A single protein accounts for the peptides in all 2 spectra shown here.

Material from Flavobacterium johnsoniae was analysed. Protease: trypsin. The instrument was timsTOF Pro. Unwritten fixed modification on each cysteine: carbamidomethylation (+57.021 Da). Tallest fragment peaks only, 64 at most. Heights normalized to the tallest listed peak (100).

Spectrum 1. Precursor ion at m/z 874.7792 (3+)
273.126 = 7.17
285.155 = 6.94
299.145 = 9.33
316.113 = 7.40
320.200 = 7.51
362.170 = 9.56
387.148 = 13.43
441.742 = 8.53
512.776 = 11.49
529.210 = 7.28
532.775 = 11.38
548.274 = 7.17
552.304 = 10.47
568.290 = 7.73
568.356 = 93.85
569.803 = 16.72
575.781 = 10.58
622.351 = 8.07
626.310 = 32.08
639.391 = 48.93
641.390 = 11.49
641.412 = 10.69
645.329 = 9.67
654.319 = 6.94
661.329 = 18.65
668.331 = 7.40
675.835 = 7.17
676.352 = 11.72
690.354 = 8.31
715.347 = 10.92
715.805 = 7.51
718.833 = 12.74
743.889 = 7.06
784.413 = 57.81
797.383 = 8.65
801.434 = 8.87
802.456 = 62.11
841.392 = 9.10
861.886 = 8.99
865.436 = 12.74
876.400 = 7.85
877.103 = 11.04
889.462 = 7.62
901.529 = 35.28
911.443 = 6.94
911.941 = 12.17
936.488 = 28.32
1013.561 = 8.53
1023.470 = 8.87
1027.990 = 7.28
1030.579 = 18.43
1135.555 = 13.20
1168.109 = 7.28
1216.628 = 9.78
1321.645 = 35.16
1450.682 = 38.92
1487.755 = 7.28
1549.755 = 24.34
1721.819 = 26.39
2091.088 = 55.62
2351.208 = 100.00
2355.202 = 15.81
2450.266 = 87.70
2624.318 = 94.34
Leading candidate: GDVPYTDKFLAQADAEVYAPAKPR 0.99
Assignments: 316.11 is int. DAE, 320.20 is y6++, 362.17 is int. PYT, 387.15 is int. ADAE, 568.36 is y5+, 639.39 is y6+, 668.33 is b12++, 743.89 is y14++, 802.46 is y7+, 865.44 is y16-NH3++, 876.40 is b8+, 901.53 is y8+, 1023.47 is b9+, 1027.99 is b19++, 1030.58 is y9+, 1216.63 is y11+, 1721.82 is b16+, 2091.09 is y19+, 2351.21 is y21+, 2450.27 is y22+

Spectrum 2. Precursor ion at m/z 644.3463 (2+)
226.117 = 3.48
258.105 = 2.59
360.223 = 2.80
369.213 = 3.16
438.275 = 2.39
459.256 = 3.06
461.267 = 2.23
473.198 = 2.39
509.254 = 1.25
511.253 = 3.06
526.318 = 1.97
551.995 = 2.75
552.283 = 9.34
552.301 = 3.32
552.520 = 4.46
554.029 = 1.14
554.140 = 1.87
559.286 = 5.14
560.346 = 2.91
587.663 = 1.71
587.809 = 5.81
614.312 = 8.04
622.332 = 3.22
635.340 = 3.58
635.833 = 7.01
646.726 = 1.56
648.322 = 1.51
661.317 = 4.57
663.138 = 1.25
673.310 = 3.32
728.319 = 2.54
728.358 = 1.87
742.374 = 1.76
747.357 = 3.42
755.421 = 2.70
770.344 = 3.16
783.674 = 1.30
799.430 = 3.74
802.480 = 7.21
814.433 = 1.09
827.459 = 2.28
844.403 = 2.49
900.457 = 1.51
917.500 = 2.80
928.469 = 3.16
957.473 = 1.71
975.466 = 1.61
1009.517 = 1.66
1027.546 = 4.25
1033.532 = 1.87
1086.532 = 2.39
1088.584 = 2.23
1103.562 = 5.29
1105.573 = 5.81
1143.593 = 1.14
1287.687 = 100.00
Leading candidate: LAADDKNVTVNK 0.99
Assignments: 258.11 is int. AAD, 360.22 is y3+, 459.26 is y8++, 461.27 is y4+, 473.20 is int. DDKN, 552.28 is y10++, 560.35 is y5+, 587.81 is y11++, 614.31 is b6+, 635.34 is p-H2O++, 635.83 is p-NH3++, 728.36 is b7+, 802.48 is y7+, 917.50 is y8+, 928.47 is b9+, 1009.52 is b10-H2O+, 1027.55 is b10+, 1086.53 is y10-NH3+, 1103.56 is y10+, 1287.69 is p+

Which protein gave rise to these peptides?
Starch-binding associating with outer membrane (SAMN05444388_102377, A0A1M5J402).

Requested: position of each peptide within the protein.
GDVPYTDKFLAQADAEVYAPAKPR (158-181), LAADDKNVTVNK (200-211).

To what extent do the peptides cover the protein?
That is 36 of 577 residues, so 6%.